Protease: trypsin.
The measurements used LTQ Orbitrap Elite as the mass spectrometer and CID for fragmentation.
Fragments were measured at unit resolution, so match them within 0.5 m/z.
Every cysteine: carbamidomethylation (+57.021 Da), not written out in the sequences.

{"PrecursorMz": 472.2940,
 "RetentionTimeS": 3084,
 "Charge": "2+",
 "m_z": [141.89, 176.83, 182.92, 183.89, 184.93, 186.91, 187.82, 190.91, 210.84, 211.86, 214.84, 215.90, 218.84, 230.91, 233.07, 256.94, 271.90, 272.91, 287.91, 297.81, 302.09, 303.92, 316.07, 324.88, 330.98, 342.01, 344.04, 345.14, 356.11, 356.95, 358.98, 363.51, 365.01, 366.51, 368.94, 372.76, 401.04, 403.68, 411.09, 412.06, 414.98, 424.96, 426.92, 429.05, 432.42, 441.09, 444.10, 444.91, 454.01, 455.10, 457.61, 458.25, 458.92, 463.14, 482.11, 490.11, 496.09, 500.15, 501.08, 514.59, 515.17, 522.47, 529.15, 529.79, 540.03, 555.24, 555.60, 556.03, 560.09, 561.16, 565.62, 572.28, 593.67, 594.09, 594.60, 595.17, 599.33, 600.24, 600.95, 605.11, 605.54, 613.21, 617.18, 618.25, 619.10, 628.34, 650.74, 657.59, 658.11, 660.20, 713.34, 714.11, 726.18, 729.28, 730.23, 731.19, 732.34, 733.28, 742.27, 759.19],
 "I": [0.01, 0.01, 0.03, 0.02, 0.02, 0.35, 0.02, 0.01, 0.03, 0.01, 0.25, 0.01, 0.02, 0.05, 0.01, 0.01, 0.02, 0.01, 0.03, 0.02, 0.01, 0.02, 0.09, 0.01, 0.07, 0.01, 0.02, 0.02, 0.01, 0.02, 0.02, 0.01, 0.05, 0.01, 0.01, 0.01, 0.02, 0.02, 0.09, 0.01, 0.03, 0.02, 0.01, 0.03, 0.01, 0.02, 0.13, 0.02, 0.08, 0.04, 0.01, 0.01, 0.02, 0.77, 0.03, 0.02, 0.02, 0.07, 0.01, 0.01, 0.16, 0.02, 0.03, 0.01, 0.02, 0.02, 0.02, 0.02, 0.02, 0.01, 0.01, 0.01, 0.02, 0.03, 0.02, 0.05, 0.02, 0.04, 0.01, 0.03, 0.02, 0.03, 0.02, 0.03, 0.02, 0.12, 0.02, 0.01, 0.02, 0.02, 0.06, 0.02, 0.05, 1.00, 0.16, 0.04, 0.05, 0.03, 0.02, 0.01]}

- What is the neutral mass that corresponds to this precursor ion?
  Subtract 1.00728 from the m/z and multiply the result by 2: 942.573 Da.

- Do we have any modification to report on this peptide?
  Modifications to report: none.

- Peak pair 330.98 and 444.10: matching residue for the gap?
  Observed difference: 113.12. Matching residue: leucine or isoleucine (L/I). Residue mass: 113.08.

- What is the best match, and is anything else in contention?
  TITIALPSK
Estimated confidence: fairly confident, 95%

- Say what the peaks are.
  y7 = 729.28, parent-H2O 2+ = 463.14, a2 = 186.91, b2 = 214.84, y5 = 515.17, y7 iso1 = 730.23, y4 = 444.10, y6 = 628.34, b3 = 316.07, b4-H2O = 411.09, b5 = 500.15, y3 = 330.98, b6-H2O = 595.17, b5-H2O = 482.11, b6 = 613.21, b4 = 429.05, y4 iso1 = 444.91, b4-H2O iso1 = 412.06, b5 iso1 = 501.08

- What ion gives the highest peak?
  The peak at m/z 729.28 comes from y7, that is, the last 7 residues (TIALPSK), charge 1+.

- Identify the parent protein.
  ATP phosphoribosyltransferase (hisG, A0A154IFZ0, Rhizobium leguminosarum), residues 2 to 10 (other genes whose proteins hold it: 7).